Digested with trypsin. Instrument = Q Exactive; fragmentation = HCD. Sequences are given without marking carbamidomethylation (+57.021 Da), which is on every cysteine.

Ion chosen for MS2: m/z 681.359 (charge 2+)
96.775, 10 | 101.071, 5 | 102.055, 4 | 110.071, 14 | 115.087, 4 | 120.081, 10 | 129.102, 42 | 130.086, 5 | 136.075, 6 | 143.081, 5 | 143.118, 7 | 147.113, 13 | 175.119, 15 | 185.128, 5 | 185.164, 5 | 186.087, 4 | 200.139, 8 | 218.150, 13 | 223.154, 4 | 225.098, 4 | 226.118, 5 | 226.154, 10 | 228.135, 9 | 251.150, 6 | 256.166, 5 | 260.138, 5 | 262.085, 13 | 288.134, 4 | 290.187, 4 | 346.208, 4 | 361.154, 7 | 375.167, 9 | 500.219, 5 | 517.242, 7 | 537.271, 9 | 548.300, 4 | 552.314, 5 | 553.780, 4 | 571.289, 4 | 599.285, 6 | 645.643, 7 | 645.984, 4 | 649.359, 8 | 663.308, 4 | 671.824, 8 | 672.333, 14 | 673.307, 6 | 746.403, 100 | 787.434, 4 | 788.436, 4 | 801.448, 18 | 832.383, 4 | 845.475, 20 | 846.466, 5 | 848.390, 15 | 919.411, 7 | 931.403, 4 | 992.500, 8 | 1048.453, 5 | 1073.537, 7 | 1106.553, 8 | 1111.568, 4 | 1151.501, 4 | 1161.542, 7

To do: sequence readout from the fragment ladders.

Since the precursor at m/z 681.359 has charge 2+, its neutral mass is 1360.703 Da.

y series from the C-terminal end, starting value H2O + H+ (19.018):
y1 147.113: +128.095 = K
y2 218.150: +71.037 = A
y? 346.208: +128.058 = a gap that may be Q, or A + G (this step gives no order)
y? 548.300: +202.092 = a gap that may be A + M, or T + T (this step gives no order)
y? 649.359: +101.059 = T
y? 746.403: +97.044 = P
y? 845.475: +99.072 = V
y? 992.500: +147.025 = M(+15.99)
y? 1106.553: +114.053 = N
Remainder from the last y ion to MH+: 255.16 = a gap that may be R + V (this step gives no order)

b ladder (N-terminus first), start = proton (1.007):
b2 143.081: +142.074 = a gap consistent with A + A
b3 256.166: +113.085 = L/I
b5 517.242: +261.076 = a gap that may be C(+57.02) + T, or M(+15.99) + N (this step gives no order)
b? 1073.537: +556.295 = a gap that this step does not resolve
The gap from the last b ion to the whole peptide (MH+, less water) is 270.16, which corresponds to a gap that may be N + R (this step gives no order)

Given the precursor mass, the b ion at 1073.537 and the y ion at 346.208 break bonds that are 57.03 apart: G
Given the precursor mass, the b ion at 1073.537 and the y ion at 218.150 break bonds that are 71.03 apart: A

Reading, N- to C-terminus: <142.074>LNM(+15.99)VPT<202.092>GAAK (unresolved stretches are given as masses). Mass does not tell L from I, so L stands for either.

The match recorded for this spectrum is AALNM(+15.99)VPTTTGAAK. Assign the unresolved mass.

142.074 Da is AA, whose residues add up to 142.074.
202.092 Da is TT, whose residues add up to 202.095.
Total: 1360.702 Da calculated, 1360.703 Da from the precursor.

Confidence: 99%
Interpreted peaks: 746.403 y8, 129.102 y1-H2O, 845.475 y9, 218.150 y2, 147.113 y1, 375.167 internal-LNM(+15.99), 649.359 y7, 1106.553 y11, 992.500 y10, 200.139 y2-H2O, 517.242 b5, 1073.537 b11, 361.154 internal-NM(+15.99)V, 599.285 b6-NH3, 500.219 b5-NH3, 130.086 y1-NH3, 552.314 b6-CH4SO, 143.081 b2, 256.166 b3, 553.780 y11++, 346.208 y4, 115.087 a2, 548.300 y6